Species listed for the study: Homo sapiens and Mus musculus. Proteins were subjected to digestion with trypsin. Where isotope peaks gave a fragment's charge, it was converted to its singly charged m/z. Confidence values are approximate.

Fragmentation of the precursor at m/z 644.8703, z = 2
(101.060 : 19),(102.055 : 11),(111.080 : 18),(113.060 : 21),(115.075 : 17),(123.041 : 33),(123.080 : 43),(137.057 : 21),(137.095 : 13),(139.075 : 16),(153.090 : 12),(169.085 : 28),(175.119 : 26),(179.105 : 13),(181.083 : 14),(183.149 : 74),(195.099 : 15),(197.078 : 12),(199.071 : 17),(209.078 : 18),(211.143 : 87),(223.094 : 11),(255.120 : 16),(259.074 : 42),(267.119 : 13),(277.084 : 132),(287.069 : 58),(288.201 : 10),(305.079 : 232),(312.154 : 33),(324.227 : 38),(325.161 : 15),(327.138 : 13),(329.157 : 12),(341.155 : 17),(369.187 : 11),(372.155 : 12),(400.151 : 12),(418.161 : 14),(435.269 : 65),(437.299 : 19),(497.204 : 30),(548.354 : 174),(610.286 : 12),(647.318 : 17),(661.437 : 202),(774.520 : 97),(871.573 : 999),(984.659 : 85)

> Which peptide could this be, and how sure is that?
SADGSPLLLFLR
Conf.: fairly confident, 90%

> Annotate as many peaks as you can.
y7 871.573, y5 661.437, y4 548.354, y6 774.520, int(PL) 211.143, int(PL-CO) 183.149, y3 435.269, int(PLL) 324.227, y1 175.119, b7-H2O 610.286, y2 288.201

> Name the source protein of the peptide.
Nucleolar protein 9 (Nop9, Q8BMC4, Mus musculus), residues 313 to 324.